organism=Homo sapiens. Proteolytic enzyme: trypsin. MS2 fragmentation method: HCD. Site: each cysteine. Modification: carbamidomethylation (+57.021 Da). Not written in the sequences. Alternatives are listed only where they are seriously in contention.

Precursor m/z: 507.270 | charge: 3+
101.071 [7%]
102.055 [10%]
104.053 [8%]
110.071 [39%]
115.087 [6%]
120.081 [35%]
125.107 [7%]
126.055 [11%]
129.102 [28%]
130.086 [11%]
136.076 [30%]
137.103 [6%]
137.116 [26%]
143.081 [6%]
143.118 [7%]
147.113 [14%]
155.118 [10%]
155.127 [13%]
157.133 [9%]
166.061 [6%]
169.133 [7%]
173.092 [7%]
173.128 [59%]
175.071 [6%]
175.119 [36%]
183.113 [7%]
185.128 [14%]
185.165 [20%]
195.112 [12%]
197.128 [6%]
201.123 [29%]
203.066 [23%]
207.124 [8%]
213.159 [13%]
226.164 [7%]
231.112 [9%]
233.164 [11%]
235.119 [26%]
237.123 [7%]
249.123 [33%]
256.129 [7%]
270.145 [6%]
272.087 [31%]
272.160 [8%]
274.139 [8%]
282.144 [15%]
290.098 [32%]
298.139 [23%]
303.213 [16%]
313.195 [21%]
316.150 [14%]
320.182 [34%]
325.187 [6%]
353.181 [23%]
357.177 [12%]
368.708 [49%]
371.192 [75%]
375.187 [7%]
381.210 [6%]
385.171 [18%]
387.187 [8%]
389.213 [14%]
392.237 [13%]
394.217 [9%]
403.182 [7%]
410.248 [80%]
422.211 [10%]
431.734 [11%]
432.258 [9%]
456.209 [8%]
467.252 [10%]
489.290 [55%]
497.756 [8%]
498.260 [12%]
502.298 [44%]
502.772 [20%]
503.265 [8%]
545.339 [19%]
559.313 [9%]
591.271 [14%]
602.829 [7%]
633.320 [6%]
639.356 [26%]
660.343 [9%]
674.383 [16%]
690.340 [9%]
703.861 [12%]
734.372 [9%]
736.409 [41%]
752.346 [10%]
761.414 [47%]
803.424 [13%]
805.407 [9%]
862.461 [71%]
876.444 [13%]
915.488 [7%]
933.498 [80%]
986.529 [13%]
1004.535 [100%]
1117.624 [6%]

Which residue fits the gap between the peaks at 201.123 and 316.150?
The gap amounts to 115.027; the matching residue is aspartate (D) at residue mass 115.027.

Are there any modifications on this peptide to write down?
Negative.

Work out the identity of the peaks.
ion	m/z
y1	147.113
y2	303.213
y3	432.258
y4	545.339
y5	674.383
y6	761.414
y6²⁺	381.210
y7	862.461
y7²⁺	431.734
y8	933.498
y8²⁺	467.252
y9	1004.535
y9²⁺	502.772
y10	1117.624
y10²⁺	559.313
y11²⁺	602.829
y12²⁺	660.343
y13²⁺	703.861
b2	201.123
b3	316.150
b4	403.182
y1-H2O	129.102
y1-NH3	130.086
y8-H2O	915.488
y9-H2O	986.529
b2-H2O	183.113
b3-H2O	298.139
b4-H2O	385.171
b5-H2O	498.260
a2	173.128
a4	375.187
SDS-H2O internal	272.087
SIA internal	272.160
SDS internal	290.098
DSIA internal	387.187
Imm-E	102.055

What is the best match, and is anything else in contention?
LSDSIAATSELERK (0.99)

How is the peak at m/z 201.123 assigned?
m/z 201.123: b2, the first 2 residues (LS), charge 1+.

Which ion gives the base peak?
The peak at m/z 1004.535 comes from y9, that is, the last 9 residues (AATSELERK), charge 1+.

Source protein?
Thyroid receptor-interacting protein 11 (TRIP11, Q15643), residues 1373 to 1386.

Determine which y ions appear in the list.
y1, y2, y3, y4, y5, y6, y7, y8, y9, y10, y11, y12 and y13.